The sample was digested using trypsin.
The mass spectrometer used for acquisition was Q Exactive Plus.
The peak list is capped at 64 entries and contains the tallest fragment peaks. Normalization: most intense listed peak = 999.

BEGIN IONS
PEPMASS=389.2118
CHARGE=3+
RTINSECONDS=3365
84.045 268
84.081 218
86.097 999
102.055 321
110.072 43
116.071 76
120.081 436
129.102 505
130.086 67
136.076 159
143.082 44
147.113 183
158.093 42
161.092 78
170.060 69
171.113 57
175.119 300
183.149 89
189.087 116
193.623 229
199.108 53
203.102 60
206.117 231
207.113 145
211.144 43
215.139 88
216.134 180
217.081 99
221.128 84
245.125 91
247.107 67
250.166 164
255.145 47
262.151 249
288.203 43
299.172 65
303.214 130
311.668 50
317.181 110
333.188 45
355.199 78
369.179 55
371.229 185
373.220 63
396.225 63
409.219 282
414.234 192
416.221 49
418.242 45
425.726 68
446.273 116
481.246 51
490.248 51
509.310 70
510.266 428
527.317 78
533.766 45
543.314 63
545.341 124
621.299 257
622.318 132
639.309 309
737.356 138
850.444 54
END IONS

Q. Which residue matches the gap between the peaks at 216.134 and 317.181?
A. A difference of 101.047 is observed; it matches threonine (T), residue mass 101.048.

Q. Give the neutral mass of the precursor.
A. 1164.614 Da. Working: subtract the proton mass 1.00728 from the m/z, then multiply by 3.

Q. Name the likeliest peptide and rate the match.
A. SKTPIETFSR
Confidence: 0.99

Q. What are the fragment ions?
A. 84.045 = immonium E-H2O, 84.081 = immonium K-NH3, 86.097 = immonium L/I, 102.055 = immonium E, 120.081 = immonium F, 158.093 = y(1)-NH3, 175.119 = y(1), 183.149 = int(PI-CO), 199.108 = b(2)-NH3, 211.144 = int(PI), 216.134 = b(2), 245.125 = y(2)-NH3, 262.151 = y(2), 299.172 = b(3)-H2O, 317.181 = b(3), 396.225 = b(4)-H2O, 409.219 = y(3), 414.234 = b(4), 416.221 = y(7)-H2O^2+, 509.310 = b(5)-H2O, 510.266 = y(4), 527.317 = b(5), 621.299 = y(5)-H2O, 639.309 = y(5)

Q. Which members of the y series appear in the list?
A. y1, y2, y3, y4 and y5.

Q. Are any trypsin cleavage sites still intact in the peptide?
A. The number of missed sites is 1: after K2.

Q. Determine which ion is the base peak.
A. It is immonium L/I at m/z 86.097: the immonium ion of leucine or isoleucine.